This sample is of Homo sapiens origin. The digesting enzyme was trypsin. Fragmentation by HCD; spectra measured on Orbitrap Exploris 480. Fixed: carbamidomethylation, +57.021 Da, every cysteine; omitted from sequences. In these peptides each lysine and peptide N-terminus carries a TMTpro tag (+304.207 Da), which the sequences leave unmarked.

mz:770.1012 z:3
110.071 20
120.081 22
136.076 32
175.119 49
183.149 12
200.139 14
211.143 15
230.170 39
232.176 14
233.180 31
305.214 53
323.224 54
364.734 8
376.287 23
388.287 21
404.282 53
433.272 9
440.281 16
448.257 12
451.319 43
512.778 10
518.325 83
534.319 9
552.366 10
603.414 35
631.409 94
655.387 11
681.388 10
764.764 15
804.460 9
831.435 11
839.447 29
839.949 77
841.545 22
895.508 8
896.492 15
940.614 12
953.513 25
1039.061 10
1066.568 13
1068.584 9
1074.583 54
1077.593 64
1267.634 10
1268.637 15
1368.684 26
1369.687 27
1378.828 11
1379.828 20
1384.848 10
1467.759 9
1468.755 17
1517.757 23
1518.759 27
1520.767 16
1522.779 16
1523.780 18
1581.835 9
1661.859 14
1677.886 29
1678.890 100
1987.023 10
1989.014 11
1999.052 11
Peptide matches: {"VNIPLVTNEECQKR": "firm"}
Intensity explained: 37%
Bonds covered: 9 of 13
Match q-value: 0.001
Source protein: Plasma kallikrein (KLKB1, P03952)
Position in protein: 538-551
Taxon: Homo sapiens
Neutral mass: 2307.282 Da
Residues the ladder does not order: P4-L5, N8-E9, C11-K13
Peak assignments: y1 = 175.119, intact tag = 305.214, a1 = 376.287, b1 = 404.282, y4^2+ = 448.257, y5^2+ = 512.778, b2 = 518.325, a3 = 603.414, b3 = 631.409, y11^2+ = 839.447, b5 = 841.545, y4 = 895.508, b6 = 940.614, y7 = 1267.634, y7 isotope = 1268.637, y8 = 1368.684, y8 isotope = 1369.687, y9 = 1467.759, y11 = 1677.886